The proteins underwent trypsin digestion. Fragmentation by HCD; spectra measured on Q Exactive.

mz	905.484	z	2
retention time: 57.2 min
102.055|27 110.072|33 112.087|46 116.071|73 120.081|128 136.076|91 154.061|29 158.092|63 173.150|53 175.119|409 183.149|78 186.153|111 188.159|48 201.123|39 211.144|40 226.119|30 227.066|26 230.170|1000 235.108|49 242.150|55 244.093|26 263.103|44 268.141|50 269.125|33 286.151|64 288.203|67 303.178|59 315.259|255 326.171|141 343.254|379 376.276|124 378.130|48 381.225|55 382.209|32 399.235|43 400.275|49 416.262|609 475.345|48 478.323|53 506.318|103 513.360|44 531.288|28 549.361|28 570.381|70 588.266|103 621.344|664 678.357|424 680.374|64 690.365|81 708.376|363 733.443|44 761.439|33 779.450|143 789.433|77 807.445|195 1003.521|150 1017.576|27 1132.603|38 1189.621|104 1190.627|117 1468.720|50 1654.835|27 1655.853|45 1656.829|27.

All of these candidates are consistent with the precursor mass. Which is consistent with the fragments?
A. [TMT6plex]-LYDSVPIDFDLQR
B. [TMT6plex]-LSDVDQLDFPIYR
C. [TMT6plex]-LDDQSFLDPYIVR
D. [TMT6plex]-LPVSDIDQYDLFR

Option A.

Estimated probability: 0.99
Fragment ions: 230.170: tag ion | 621.344: b3 | 416.262: y3 | 678.357: y5 | 175.119: y1 | 343.254: b1 | 708.376: b4 | 315.259: a1 | 807.445: b5 | 1003.521: y8 | 779.450: a5 | 326.171: PID internal | 120.081: imm F | 1190.627: y10 isotope | 1189.621: y10 | 506.318: b2 | 588.266: PIDFD internal | 136.076: imm Y | 690.365: b4-H2O | 183.149: PI-CO internal | 789.433: b5-H2O | 286.151: y2-NH3 | 158.092: y1-NH3 | 303.178: y2 | 242.150: LQ internal | 478.323: a2 | 235.108: DF-CO internal | 378.130: DFD internal | 112.087: imm R-NH3 | 263.103: DF internal | 399.235: y3-NH3 | 211.144: PI internal | 1132.603: b8 | 531.288: y4 | 1017.576: b7